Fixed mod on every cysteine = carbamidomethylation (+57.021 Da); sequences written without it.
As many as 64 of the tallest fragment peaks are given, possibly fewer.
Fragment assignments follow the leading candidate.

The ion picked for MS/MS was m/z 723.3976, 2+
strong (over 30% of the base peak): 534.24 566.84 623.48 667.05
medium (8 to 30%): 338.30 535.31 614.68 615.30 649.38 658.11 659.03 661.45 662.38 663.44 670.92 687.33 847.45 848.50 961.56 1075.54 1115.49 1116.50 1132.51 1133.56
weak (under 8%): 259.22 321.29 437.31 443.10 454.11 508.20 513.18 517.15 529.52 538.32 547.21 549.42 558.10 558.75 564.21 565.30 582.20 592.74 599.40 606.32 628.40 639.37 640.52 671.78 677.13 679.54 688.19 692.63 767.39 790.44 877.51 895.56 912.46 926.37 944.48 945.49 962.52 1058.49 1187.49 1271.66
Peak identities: 534.24 -> y4; 623.48 -> y11^2+; 667.05 -> y12^2+; 566.84 -> y10^2+; 847.45 -> y7; 662.38 -> y5; 1132.51 -> y10; 535.31 -> y4 M+1; 961.56 -> y8; 848.50 -> y7 M+1; 1115.49 -> y10-NH3; 663.44 -> y5 M+1; 1116.50 -> y10-NH3 M+1; 1133.56 -> y10 M+1; 1075.54 -> y9; 338.30 -> y2; 944.48 -> y8-NH3; 767.39 -> b8-NH3; 962.52 -> y8 M+1; 582.20 -> b6-NH3; 437.31 -> y3; 790.44 -> y6; 1271.66 -> b12; 1058.49 -> y9-NH3; 639.37 -> b7-NH3; 599.40 -> b6; 538.32 -> y9^2+; 895.56 -> b9-NH3; 912.46 -> b9
Putative peptide: ISIGNNGQKPVYR
Confidence: 99%
PTMs: none
Calculated mass: 1444.7787 Da
Mass error: +1.4 ppm
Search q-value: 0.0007
Residues whose order the peaks leave open: none

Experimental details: organism=Drosophila melanogaster. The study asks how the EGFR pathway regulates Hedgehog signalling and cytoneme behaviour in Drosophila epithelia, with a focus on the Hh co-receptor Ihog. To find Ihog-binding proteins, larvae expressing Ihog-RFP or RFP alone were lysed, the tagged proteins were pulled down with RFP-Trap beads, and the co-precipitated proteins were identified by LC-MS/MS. Experimental condition: material: whole larvae; genotype: act-Gal4, Gal80ts > UAS-Ihog-RFP; treatment: RFP-Trap pull-down of Ihog-RFP; time: 18 h transgene expression; extract: RFP-Trap immunoprecipitate. The enzyme used for digestion was trypsin. Acquired on LTQ Orbitrap Velos with CID. Fragment tolerance: 0.5 m/z.